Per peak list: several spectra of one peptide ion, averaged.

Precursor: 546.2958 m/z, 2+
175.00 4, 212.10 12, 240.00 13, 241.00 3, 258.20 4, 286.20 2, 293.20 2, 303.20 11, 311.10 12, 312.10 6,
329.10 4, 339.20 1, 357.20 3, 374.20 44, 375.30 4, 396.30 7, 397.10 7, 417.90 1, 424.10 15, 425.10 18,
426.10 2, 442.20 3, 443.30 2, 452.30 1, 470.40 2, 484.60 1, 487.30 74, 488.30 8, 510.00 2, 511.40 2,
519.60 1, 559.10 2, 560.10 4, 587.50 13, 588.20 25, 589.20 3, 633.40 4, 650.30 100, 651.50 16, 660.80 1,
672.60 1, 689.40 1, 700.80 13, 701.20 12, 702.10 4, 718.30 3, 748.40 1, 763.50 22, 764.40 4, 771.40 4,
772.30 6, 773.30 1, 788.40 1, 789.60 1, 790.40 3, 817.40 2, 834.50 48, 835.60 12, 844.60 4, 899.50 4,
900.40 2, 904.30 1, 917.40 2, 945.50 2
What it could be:
  QEALYLAQR (confidence 0.99)
PTMs: none
Elemental formula: C48H78N14O15
Calculated monoisotopic mass: 1090.5771 Da
Matched intensity: 73%
Bonds covered: 7 of 8
Species: Schizosaccharomyces pombe
Ions assigned:
175.00 4 y1, 212.10 12 unassigned, 240.00 13 b2-H2O, 241.00 3 unassigned, 258.20 4 b2, 286.20 2 y2-NH3, 293.20 2 unassigned, 303.20 11 y2, 311.10 12 b3-H2O, 312.10 6 unassigned,
329.10 4 b3, 339.20 1 unassigned, 357.20 3 y3-NH3, 374.20 44 y3, 375.30 4 y3 iso1, 396.30 7 unassigned, 397.10 7 unassigned, 417.90 1 unassigned, 424.10 15 b4-H2O, 425.10 18 unassigned,
426.10 2 unassigned, 442.20 3 b4, 443.30 2 unassigned, 452.30 1 unassigned, 470.40 2 unassigned, 484.60 1 unassigned, 487.30 74 y4, 488.30 8 y4 iso1, 510.00 2 unassigned, 511.40 2 unassigned,
519.60 1 unassigned, 559.10 2 unassigned, 560.10 4 unassigned, 587.50 13 unassigned, 588.20 25 b5-NH3, 589.20 3 b5-NH3 iso1, 633.40 4 y5-NH3, 650.30 100 y5, 651.50 16 unassigned, 660.80 1 unassigned,
672.60 1 unassigned, 689.40 1 unassigned, 700.80 13 unassigned, 701.20 12 unassigned, 702.10 4 unassigned, 718.30 3 b6, 748.40 1 unassigned, 763.50 22 y6, 764.40 4 y6 iso1, 771.40 4 b7-H2O,
772.30 6 b7-NH3, 773.30 1 b7-NH3 iso1, 788.40 1 unassigned, 789.60 1 unassigned, 790.40 3 unassigned, 817.40 2 unassigned, 834.50 48 y7, 835.60 12 y7 iso1, 844.60 4 unassigned, 899.50 4 b8-H2O,
900.40 2 unassigned, 904.30 1 unassigned, 917.40 2 unassigned, 945.50 2 unassigned

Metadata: The material is from Schizosaccharomyces pombe. Dissociation method: CID. Low-resolution MS/MS; allow 0.5 m/z on fragment masses.